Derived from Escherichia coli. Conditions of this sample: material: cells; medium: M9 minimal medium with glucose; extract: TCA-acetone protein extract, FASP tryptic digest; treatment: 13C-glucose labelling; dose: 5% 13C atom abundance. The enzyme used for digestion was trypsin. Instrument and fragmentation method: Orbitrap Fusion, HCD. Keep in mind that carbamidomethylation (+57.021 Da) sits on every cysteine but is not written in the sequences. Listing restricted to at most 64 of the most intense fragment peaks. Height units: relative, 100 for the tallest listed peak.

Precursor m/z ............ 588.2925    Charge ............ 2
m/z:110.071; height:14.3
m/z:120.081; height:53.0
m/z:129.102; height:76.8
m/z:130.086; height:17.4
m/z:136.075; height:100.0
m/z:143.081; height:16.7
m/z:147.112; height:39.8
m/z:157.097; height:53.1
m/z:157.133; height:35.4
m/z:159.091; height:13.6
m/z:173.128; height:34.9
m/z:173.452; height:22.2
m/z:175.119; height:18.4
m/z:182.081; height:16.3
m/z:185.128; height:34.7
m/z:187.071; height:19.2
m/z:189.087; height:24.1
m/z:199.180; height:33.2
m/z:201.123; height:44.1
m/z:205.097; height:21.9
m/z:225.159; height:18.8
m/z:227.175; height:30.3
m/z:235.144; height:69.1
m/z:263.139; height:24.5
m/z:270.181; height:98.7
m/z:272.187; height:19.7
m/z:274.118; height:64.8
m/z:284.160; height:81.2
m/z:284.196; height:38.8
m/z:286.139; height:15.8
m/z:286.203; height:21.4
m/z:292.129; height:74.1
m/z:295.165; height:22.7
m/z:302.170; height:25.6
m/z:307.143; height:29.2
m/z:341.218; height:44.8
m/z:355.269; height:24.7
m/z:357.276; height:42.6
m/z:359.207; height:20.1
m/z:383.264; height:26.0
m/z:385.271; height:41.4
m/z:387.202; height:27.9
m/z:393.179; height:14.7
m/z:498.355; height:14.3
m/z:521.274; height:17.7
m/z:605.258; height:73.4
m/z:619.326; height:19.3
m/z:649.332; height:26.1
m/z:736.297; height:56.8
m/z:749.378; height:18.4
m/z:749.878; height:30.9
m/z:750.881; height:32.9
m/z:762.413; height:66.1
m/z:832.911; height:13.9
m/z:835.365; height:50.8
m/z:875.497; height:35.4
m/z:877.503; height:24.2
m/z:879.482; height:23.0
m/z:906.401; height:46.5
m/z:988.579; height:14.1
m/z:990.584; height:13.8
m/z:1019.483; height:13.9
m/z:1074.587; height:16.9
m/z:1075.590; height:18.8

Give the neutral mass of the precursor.
Multiplying (m/z − 1.00728) by 2 gives a neutral mass of 1174.570 Da.

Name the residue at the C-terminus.
K = lysine.

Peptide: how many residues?
Its length is 11 residues.

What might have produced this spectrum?
GVLAVMPDMDK, secure, 99%

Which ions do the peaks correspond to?
129.102,a2
130.086,y1-NH3
147.112,y1
157.097,b2
270.181,b3
284.196,internal-VLA
341.218,b4
383.264,internal-VLAV
393.179,y3
605.258,y5
736.297,y6
835.365,y7
906.401,y8
1019.483,y9

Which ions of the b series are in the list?
b2, b3 and b4.